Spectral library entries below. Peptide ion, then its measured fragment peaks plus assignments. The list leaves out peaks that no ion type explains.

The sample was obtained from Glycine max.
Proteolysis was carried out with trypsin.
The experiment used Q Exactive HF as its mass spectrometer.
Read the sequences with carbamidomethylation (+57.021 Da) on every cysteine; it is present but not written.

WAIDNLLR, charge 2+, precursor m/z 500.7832
86.10/100 L/I immonium;
87.06/5 N immonium;
88.04/1 D immonium;
112.09/4 R-NH3 immonium;
159.09/89 W immonium;
175.12/27 y1;
200.14/1 int NL-CO;
228.13/2 int NL;
230.08/2 int DN;
230.13/25 a2;
258.12/20 b2;
271.18/4 y2-NH3;
288.20/5 y2;
343.16/8 int IDN;
401.29/4 y3;
456.24/2 int IDNL;
498.30/2 y4-NH3;
515.33/26 y4;
613.33/2 y5-NH3;
630.36/24 y5;
743.44/35 y6;
814.48/34 y7
Conf.: confident, 98%

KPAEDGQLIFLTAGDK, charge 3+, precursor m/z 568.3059
120.08/75 F immonium;
129.07/3 int AG;
129.10/35 y1-H2O;
130.09/12 y1-NH3;
147.11/30 y1;
169.10/3 int PA;
173.09/7 int TA;
186.09/5 int GQ;
187.14/2 int LT-CO;
197.13/5 int LT-H2O;
199.18/12 int LI-CO;
215.14/5 int LT;
226.15/5 b2;
227.18/7 int LI;
233.16/31 int IF-CO;
261.16/20 int IF;
262.14/12 y2;
279.18/3 b3-H2O;
297.19/3 b3;
298.14/3 int PAE;
301.12/5 int DGQ;
319.16/37 y3;
344.20/5 int FLT-H2O;
345.14/9 int TAGD;
362.21/8 int FLT;
363.68/3 b7²⁺;
390.20/40 y4;
413.16/11 int PAED;
426.24/5 b4;
473.24/3 y5-H2O;
491.25/67 y5;
541.26/9 b5;
708.34/9 b7-H2O;
726.34/89 b7;
733.39/5 y7-H2O;
751.40/100 y7;
811.43/11 a8;
821.42/7 b8-H2O;
839.42/77 b8;
864.48/21 y8;
935.49/3 b9-NH3;
952.51/13 b9;
977.57/6 y9
Conf.: confident, 99%

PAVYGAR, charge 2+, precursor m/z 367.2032
70.07/100 P immonium;
72.08/19 V immonium;
112.09/2 R-NH3 immonium;
136.08/7 Y immonium;
141.10/35 a2;
143.12/7 int AV-CO;
158.09/5 y1-NH3;
169.10/36 b2;
171.11/3 int AV;
175.12/14 y1;
221.09/2 int YG;
229.13/3 y2-NH3;
268.16/4 b3;
286.15/5 y3-NH3;
292.13/1 int YGA;
303.18/7 y3;
320.16/1 int VYG;
449.21/6 y4-NH3;
466.24/19 y4;
548.28/2 y5-NH3;
565.31/21 y5;
636.34/19 y6
Conf.: confident, 99%

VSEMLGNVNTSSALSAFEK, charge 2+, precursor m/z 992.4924
147.11/13 y1;
159.11/14 a2;
169.10/16 b2-H2O;
187.11/11 b2;
216.10/9 int NT;
217.08/51 int SE;
217.14/9 int ML-CO;
245.13/12 int ML;
258.14/8 y2-H2O;
261.09/12 int EM;
276.15/14 y2;
285.16/9 int LGN;
298.14/94 b3-H2O;
316.15/87 b3;
330.11/12 int SEM-H2O;
348.12/66 int SEM;
423.23/35 y3;
447.19/41 b4;
461.21/37 int SEML;
470.24/11 y9²⁺;
494.26/48 y4;
581.29/85 y5;
694.38/34 y6;
714.32/12 b7-NH3;
731.34/16 b7;
765.41/15 y7;
830.41/12 b8;
835.42/11 y8-NH3;
852.45/29 y8;
939.48/36 y9;
1040.52/42 y10;
1137.56/31 y11-NH3;
1154.58/100 y11;
1253.64/39 y12;
1367.68/15 y13;
1424.70/84 y14;
1537.78/33 y15;
1668.79/13 y16
Conf.: confident, 99%

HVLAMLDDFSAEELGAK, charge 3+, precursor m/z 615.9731
129.10/40 y1-H2O;
130.09/18 y1-NH3;
131.08/11 int SA-CO;
143.12/11 int LG-CO;
147.11/35 y1;
159.08/11 int SA;
171.11/12 int LG;
173.09/9 int AE-CO;
201.09/12 int AE;
201.12/29 y2-NH3;
207.11/10 int FS-CO;
209.14/54 a2;
215.14/8 int EL-CO;
217.10/7 int FS-H2O;
217.14/8 int ML-CO;
218.15/16 y2;
229.12/27 int LD;
231.06/13 int DD;
235.11/39 int FS;
237.13/64 b2;
243.13/7 int EL;
245.13/7 int ML;
259.09/12 int EE;
263.10/10 int DF;
275.17/49 y3;
316.17/4 int LAM;
330.13/9 int AEE;
332.21/35 b3-H2O;
344.14/17 int LDD;
350.22/21 b3;
388.26/40 y4;
417.16/15 int SAEE;
421.26/76 b4;
499.28/8 y5-H2O;
524.30/14 a5;
552.30/100 b5;
637.39/4 a6;
646.34/43 y6;
665.38/24 b6;
717.38/61 y7;
786.40/8 y8-H2O;
804.41/73 y8;
895.43/59 b8;
951.48/13 y9;
1066.50/7 y10
Conf.: confident, 99%